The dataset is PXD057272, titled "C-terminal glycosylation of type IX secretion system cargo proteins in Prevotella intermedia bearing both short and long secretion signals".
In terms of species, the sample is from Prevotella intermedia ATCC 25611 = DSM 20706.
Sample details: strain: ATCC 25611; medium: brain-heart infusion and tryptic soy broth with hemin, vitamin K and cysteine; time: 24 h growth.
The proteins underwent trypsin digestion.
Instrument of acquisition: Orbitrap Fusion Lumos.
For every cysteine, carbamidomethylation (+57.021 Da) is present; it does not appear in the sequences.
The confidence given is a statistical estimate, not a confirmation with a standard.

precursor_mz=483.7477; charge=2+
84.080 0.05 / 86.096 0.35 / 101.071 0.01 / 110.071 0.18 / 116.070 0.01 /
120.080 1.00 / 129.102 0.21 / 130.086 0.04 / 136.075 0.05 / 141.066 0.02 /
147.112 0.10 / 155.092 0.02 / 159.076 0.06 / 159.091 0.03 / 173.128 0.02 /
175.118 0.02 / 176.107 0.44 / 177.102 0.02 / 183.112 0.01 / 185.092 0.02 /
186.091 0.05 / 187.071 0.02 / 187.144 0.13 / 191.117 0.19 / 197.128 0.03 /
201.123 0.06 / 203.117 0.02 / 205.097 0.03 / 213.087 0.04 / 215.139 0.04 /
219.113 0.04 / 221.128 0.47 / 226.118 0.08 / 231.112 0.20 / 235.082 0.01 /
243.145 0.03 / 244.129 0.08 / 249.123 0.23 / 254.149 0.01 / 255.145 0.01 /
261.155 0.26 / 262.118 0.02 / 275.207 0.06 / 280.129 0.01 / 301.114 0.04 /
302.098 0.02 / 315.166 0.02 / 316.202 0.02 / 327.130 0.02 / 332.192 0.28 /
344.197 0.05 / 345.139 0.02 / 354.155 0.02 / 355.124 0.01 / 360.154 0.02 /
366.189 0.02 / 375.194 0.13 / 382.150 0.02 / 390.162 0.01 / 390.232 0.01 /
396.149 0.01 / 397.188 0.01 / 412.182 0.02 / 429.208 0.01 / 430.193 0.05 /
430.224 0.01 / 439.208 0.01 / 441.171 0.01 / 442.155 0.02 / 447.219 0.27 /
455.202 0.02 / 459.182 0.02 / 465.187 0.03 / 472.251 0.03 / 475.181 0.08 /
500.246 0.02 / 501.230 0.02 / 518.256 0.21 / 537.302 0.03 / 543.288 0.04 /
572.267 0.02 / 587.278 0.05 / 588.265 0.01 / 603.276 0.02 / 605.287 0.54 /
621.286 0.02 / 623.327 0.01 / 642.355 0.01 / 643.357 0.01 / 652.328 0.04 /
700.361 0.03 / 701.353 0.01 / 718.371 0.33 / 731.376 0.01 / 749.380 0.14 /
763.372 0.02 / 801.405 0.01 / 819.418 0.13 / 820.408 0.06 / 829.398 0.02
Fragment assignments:
84.080 K-NH3 immonium
86.096 L/I immonium
120.080 F immonium
129.102 y1-H2O+
130.086 y1-NH3+
141.066 SA-H2O internal
147.112 y1+
159.076 SA internal
173.128 IS-CO internal
183.112 IS-H2O internal
187.071 AD internal
187.144 TI-CO internal
197.128 TI-H2O internal
201.123 IS internal
215.139 TI internal
221.128 a2+
231.112 b2-H2O+
243.145 y2-H2O+
244.129 y2-NH3+
249.123 b2+
261.155 y2+
301.114 DAN internal
315.166 y3-NH3+
332.192 y3+
344.197 b3-H2O+
345.139 SADA internal
429.208 y4-H2O+
430.193 y4-NH3+
447.219 y4+
500.246 y5-H2O+
501.230 y5-NH3+
518.256 y5+
587.278 y6-H2O+
588.265 y6-NH3+
605.287 y6+
700.361 y7-H2O+
718.371 y7+
801.405 y8-H2O+
819.418 y8+
Candidate peptides:
* FTISADANK (prob. 0.99)
Monoisotopic mass: 965.4818 Da; Precursor error: -1.0 ppm; Bonds covered: 8 of 8
Likely co-fragmented peptide: AFPDFDKK, 2+, precursor 484.25. Ions: b2+ 219.113, y2+ 275.207, y3+ 390.232, y4+ 537.302, y5+ 652.328, y6+ 749.380